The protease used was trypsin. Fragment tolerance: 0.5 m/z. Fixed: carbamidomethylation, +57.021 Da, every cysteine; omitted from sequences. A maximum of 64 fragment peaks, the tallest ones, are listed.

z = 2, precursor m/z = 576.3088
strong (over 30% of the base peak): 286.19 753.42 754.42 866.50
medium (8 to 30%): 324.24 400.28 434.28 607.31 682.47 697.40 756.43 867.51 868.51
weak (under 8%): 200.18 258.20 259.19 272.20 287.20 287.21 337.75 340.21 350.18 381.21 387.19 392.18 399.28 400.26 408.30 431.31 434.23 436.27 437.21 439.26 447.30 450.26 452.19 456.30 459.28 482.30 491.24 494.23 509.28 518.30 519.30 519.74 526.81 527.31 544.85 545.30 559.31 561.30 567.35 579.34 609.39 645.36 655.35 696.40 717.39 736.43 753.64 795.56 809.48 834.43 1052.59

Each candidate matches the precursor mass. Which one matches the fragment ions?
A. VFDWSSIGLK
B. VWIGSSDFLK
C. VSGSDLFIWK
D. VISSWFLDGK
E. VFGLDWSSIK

Answer: B, VWIGSSDFLK. Matched fragment ions of the b and y series: 3 for A, 10 for B, 3 for C, 4 for D and 3 for E.

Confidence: confident
Peak identities: a2 258.20; b2 286.19; b3-H2O 381.21; b3 399.28; b4 456.30; y9^2 526.81; y5 609.39; y6 696.40; a7 717.39; y7-NH3 736.43; y7 753.42; y8 866.50; y8 iso1 867.51; y9 1052.59